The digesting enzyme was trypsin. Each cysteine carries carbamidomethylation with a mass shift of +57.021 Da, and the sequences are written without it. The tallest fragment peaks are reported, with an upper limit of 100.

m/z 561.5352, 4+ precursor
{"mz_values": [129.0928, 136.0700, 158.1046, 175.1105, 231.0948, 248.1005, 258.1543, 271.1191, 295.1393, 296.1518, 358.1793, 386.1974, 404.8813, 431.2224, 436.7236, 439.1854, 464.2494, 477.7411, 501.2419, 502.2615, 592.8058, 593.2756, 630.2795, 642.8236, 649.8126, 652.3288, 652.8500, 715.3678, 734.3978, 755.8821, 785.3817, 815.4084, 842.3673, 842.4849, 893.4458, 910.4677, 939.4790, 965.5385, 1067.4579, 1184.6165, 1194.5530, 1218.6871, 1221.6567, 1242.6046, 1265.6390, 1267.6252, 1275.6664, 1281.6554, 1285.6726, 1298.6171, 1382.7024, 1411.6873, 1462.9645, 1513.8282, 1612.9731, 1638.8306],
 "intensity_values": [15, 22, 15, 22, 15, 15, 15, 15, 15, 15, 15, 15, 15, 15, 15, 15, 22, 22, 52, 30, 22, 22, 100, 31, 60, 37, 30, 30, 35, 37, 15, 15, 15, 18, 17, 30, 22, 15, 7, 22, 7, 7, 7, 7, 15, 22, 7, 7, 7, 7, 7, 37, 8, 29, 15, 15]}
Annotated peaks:
b2+	258.1543
b6-H2O++	358.1793
y3-H2O+	386.1974
internal PPED	439.1854
b8-H2O++	464.2494
y4-H2O+	501.2419
y9++	592.8058
y5-H2O+	630.2795
y10++	649.8126
b6-H2O+	715.3678
y12++	755.8821
b7-NH3+	815.4084
y7+	842.3673
y9+	1184.6165
y10+	1298.6171
y11+	1411.6873
y13+	1638.8306
Candidate sequences:
  EKPSYQVINWRPPEDQEK: 0.90
Modified residues: none
Elemental formula: C100H151N27O32
Matched intensity: 42%
Cleavages seen: 7 of 17
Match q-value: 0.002
Measured neutral mass: 2242.112 Da
Residues the ladder does not order: E1-K2, P3-Y5, W10-R11, P12-K18